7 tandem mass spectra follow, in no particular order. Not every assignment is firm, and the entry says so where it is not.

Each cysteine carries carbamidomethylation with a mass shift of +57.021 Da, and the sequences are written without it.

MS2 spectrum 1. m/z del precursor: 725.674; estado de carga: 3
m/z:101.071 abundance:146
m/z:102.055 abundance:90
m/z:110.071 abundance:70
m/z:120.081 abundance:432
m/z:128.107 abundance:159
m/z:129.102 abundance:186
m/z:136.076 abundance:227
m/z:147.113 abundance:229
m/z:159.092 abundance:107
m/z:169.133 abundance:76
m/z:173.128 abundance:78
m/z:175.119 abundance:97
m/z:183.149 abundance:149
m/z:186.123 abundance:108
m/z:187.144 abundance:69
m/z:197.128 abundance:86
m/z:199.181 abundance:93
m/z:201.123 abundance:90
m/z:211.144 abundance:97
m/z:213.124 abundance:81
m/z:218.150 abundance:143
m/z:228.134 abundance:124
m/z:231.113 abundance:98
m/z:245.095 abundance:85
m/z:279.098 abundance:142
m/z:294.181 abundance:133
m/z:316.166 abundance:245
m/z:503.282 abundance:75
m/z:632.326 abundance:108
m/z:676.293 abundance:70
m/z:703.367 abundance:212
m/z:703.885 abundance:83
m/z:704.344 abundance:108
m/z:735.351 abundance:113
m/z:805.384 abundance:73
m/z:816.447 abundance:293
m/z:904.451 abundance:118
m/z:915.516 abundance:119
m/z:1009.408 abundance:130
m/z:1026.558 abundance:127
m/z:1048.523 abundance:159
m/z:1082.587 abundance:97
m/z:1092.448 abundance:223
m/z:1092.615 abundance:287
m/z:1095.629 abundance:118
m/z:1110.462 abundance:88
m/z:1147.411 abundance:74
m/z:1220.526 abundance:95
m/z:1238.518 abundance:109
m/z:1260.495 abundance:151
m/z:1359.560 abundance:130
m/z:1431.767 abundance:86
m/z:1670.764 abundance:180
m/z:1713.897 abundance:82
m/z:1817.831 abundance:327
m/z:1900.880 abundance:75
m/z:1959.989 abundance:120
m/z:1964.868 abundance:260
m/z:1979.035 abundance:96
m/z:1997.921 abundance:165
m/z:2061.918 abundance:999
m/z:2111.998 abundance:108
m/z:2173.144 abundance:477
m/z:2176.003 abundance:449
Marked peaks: nothing assigned
Interpretation: unknown

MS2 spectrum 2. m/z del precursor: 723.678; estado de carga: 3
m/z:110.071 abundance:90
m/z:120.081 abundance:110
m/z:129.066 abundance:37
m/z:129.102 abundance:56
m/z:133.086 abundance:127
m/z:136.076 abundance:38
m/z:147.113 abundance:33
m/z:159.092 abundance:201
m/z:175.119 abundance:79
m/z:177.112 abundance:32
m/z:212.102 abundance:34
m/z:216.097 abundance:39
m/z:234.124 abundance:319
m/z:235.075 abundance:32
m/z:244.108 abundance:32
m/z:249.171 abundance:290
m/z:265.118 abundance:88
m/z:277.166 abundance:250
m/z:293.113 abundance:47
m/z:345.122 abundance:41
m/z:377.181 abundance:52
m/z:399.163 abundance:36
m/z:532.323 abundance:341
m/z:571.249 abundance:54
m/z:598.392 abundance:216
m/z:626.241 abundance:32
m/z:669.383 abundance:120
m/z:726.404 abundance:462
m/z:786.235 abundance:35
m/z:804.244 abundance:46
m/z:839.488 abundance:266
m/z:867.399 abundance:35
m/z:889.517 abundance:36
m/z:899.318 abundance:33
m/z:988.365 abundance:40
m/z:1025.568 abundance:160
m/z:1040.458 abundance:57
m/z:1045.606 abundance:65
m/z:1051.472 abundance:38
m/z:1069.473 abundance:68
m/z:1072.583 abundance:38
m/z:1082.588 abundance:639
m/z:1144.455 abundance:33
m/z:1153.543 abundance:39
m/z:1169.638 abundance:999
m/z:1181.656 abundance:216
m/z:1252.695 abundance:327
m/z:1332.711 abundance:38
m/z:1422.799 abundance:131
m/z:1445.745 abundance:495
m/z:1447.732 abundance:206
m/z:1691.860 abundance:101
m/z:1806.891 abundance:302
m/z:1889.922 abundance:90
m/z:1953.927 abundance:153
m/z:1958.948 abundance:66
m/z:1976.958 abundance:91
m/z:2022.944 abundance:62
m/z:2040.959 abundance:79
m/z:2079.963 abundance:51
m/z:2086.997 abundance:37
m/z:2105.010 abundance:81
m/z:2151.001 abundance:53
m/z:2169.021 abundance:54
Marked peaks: 175.119 is y1+ | 532.323 is y4+ | 669.383 is y5+ | 726.404 is y6+ | 839.488 is y7+ | 1025.568 is y8+ | 1082.588 is y9+ | 1181.656 is y10+ | 1252.695 is y11+ | 1422.799 is y13+ | 1691.860 is y16+ | 1806.891 is y17+ | 1953.927 is y18+ | 2040.959 is y19+ | 129.066 is b2+ | 216.097 is b3+ | 804.244 is b9+ | 988.365 is b11+ | 1144.455 is b13+ | 1889.922 is y18-CH4SO+ | 1976.958 is y19-CH4SO+ | 2022.944 is y19-H2O+ | 2079.963 is y20-H2O+ | 345.122 is b4-H2O+ | 786.235 is b9-H2O+ | 899.318 is b10-H2O+ | 2169.021 is p+ | 235.075 is internal-SM[+15.9949] | 244.108 is internal-GW | 110.071 is immonium H | 120.081 is immonium F | 159.092 is immonium W
Interpretation: AGSM[+15.9949]DN[-17.0265]GDGIAVGWLGHPIFR
Reliability: 0.70

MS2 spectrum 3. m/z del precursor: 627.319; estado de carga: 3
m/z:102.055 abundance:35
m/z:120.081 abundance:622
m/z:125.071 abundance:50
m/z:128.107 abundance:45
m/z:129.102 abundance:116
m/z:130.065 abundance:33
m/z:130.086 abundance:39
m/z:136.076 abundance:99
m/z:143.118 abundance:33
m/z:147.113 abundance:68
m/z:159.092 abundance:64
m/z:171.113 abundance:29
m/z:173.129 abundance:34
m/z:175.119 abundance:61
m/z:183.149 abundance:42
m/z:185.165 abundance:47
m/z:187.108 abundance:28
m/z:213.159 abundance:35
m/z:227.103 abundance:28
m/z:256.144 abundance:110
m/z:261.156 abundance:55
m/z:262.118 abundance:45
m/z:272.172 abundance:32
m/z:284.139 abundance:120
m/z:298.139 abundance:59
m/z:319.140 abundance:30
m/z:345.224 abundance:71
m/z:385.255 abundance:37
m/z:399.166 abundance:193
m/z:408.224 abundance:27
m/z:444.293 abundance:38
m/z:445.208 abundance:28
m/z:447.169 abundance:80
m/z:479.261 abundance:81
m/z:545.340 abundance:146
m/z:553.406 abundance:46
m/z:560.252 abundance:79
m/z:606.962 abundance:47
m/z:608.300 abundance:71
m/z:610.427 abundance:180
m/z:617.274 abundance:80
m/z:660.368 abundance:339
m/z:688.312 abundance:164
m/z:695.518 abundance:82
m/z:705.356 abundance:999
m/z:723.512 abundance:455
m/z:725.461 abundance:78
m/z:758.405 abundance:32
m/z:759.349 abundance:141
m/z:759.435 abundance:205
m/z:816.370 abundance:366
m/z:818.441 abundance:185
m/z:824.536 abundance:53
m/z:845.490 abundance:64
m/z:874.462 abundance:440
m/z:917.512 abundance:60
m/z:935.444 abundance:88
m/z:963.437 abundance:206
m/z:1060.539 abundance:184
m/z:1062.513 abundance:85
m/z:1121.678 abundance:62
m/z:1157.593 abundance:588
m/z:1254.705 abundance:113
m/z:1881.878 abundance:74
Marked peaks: 147.113 is y1+ | 261.156 is y2+ | 408.224 is y3+ | 479.261 is y4+ | 608.300 is y5+ | 705.356 is y6+ | 818.441 is y7+ | 917.512 is y8+ | 447.169 is b3+ | 560.252 is b4+ | 617.274 is b5+ | 688.312 is b6+ | 759.349 is b7+ | 816.370 is b8+ | 963.437 is b9+ | 1062.513 is b10+ | 129.102 is y1-H2O+ | 130.086 is y1-NH3+ | 935.444 is a9+ | 143.118 is internal-LG-CO | 171.113 is internal-LG | 185.165 is internal-VI-CO | 213.159 is internal-VI | 227.103 is internal-PE | 262.118 is internal-FN | 298.139 is internal-PEA | 445.208 is internal-PEAF | 102.055 is immonium E | 120.081 is immonium F | 159.092 is immonium W
Interpretation: [+42.0106]-WAM[+15.9949]LGAAGFVIPEAFNK
Reliability: 0.75
Close rivals: [+42.0106]-W[+15.9949]AMLGAAGFVIPEAFNK (0.15)

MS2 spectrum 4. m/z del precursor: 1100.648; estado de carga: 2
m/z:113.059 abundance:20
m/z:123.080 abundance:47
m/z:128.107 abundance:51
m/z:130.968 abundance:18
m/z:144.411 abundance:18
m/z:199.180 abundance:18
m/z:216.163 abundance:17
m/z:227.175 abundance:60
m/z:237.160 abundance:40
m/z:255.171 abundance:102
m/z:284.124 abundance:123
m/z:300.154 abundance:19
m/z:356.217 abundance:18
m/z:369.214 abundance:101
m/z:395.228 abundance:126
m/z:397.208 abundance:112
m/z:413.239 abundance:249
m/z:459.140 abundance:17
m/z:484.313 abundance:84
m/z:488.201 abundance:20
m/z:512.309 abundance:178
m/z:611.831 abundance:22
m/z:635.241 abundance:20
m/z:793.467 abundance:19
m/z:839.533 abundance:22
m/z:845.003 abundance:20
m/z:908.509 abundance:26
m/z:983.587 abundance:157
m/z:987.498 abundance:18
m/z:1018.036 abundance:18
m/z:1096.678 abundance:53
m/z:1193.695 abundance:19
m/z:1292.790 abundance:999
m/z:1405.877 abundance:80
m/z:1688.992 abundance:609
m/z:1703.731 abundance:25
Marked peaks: 839.533 is y7+ | 983.587 is y9+ | 1096.678 is y10+ | 1292.790 is y12+ | 1405.877 is y13+ | 1688.992 is y16+ | 845.003 is y16++ | 255.171 is b2+ | 356.217 is b3+ | 413.239 is b4+ | 512.309 is b5+ | 908.509 is b9+ | 237.160 is b2-H2O+ | 395.228 is b4-H2O+ | 128.107 is a1+ | 227.175 is a2+ | 484.313 is a5+ | 284.124 is internal-PDA | 300.154 is internal-DAI | 397.208 is internal-PDAI
Interpretation: [+42.0106]-IVTGVPDAIPVIGSPLVELLR
Reliability: 0.40

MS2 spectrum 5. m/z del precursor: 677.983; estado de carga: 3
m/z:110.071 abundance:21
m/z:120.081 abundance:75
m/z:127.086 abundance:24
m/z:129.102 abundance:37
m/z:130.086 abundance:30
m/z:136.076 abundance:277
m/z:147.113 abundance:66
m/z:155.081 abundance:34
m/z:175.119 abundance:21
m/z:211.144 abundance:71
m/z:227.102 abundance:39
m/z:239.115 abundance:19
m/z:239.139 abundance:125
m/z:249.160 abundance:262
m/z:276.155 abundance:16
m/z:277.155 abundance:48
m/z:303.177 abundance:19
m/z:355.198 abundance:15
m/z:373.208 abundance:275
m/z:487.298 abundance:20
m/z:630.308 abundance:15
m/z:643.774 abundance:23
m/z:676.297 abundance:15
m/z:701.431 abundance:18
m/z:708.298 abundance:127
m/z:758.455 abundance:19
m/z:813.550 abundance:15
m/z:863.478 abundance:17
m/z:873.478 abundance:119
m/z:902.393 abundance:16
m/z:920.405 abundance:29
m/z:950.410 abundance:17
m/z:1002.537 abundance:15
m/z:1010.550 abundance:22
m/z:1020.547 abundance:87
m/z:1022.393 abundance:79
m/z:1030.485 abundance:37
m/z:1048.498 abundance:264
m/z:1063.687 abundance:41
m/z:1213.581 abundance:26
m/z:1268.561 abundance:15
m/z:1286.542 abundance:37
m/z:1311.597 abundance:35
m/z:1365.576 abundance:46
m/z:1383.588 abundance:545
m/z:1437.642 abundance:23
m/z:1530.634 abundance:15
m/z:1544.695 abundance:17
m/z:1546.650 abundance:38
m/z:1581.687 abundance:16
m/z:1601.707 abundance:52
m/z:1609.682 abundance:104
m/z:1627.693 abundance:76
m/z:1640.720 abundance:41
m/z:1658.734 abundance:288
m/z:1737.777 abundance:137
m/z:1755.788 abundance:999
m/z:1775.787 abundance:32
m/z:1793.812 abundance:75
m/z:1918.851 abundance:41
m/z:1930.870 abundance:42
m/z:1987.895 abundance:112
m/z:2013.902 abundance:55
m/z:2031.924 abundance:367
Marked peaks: 147.113 is y1+ | 276.155 is y2+ | 373.208 is y3+ | 630.308 is y6+ | 1010.550 is y10+ | 1601.707 is y15+ | 1658.734 is y16+ | 1755.788 is y17+ | 1918.851 is y18+ | 277.155 is b2+ | 1022.393 is b9+ | 1544.695 is b15+ | 129.102 is y1-H2O+ | 130.086 is y1-NH3+ | 355.198 is y3-H2O+ | 1640.720 is y16-H2O+ | 1737.777 is y17-H2O+ | 249.160 is a2+ | 2031.924 is p+ | 127.086 is internal-PG-CO | 155.081 is internal-PG | 211.144 is internal-PL | 227.102 is internal-PE | 120.081 is immonium F | 136.076 is immonium Y
Interpretation: LYPGGSFFDPLGLAADPEK with a calcium ion in place of two protons (+37.947 Da) (unlocalised)
Reliability: 0.90

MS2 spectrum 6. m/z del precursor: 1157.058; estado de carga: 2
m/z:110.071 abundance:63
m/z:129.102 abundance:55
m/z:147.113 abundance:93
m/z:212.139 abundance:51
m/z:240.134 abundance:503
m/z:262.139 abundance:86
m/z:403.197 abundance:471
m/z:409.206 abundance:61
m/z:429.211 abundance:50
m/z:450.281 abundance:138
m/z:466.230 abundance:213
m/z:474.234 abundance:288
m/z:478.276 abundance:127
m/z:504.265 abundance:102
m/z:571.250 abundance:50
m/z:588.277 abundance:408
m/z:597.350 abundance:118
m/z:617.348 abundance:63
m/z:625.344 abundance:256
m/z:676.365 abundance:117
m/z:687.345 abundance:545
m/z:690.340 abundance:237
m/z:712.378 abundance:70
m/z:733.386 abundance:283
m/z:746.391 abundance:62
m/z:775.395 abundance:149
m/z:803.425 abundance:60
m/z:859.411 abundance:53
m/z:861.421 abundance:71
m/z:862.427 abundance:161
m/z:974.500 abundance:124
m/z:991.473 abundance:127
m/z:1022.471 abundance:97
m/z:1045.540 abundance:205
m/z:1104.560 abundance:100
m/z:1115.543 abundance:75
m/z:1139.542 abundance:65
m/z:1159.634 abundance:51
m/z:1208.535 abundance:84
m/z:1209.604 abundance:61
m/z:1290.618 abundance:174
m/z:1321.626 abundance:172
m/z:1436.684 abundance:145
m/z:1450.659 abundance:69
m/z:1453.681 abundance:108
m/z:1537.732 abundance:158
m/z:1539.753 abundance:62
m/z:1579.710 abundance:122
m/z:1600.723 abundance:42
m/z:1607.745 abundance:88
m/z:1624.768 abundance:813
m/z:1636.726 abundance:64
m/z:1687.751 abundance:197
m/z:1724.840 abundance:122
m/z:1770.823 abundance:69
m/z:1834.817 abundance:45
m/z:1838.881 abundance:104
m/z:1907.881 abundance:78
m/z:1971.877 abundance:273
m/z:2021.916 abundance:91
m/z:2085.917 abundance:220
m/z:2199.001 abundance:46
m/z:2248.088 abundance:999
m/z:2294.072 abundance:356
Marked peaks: 147.113 is y1+ | 262.139 is y2+ | 409.206 is y3+ | 466.230 is y4+ | 676.365 is y6+ | 733.386 is y7+ | 862.427 is y8+ | 991.473 is y9+ | 1104.560 is y10+ | 1290.618 is y12+ | 1453.681 is y13+ | 1600.723 is y14+ | 1687.751 is y15+ | 1834.817 is y16+ | 1971.877 is y17+ | 2085.917 is y18+ | 2199.001 is y19+ | 478.276 is b4+ | 625.344 is b5+ | 712.378 is b6+ | 859.411 is b7+ | 1022.471 is b8+ | 1208.535 is b10+ | 1321.626 is b11+ | 1450.659 is b12+ | 1579.710 is b13+ | 1636.726 is b14+ | 129.102 is y1-H2O+ | 1770.823 is y16-CH4SO+ | 1907.881 is y17-CH4SO+ | 2021.916 is y18-CH4SO+ | 450.281 is a4+ | 597.350 is a5+ | 110.071 is immonium H
Interpretation: LLNHFSM[+15.9949]YGEIEEGPLGFDK with an M+1 precursor
Reliability: 0.90
Intensity explained: 38%
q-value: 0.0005

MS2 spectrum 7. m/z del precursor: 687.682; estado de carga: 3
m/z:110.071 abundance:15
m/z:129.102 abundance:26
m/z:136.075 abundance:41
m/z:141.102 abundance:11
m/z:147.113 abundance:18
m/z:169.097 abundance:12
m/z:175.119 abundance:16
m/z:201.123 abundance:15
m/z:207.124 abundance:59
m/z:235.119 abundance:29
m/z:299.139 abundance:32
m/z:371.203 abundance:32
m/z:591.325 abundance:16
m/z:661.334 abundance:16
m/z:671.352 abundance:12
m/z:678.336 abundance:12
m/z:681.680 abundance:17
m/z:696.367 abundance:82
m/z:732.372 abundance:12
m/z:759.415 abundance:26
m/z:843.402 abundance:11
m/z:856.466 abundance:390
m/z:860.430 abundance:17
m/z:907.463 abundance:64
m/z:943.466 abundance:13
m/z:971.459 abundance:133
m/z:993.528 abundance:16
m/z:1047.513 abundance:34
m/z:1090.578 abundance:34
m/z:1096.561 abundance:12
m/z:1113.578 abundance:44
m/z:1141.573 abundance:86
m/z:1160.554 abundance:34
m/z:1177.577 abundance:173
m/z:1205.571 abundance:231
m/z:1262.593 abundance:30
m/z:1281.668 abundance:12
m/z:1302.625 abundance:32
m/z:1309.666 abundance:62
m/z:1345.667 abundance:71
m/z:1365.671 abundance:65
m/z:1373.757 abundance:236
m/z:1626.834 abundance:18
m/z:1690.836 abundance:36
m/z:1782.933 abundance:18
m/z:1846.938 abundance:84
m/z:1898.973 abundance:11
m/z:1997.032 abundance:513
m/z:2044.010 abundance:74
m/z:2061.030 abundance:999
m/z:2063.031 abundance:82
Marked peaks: nothing assigned
Interpretation: unidentified

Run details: Organism: Nicotiana benthamiana. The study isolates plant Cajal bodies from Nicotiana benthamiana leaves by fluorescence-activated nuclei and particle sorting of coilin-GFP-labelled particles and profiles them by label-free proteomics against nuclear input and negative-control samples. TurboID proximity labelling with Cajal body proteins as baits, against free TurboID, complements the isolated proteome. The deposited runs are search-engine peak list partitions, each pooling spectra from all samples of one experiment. The proteins underwent trypsin digestion. Where isotope peaks gave a fragment's charge, it was converted to its singly charged m/z.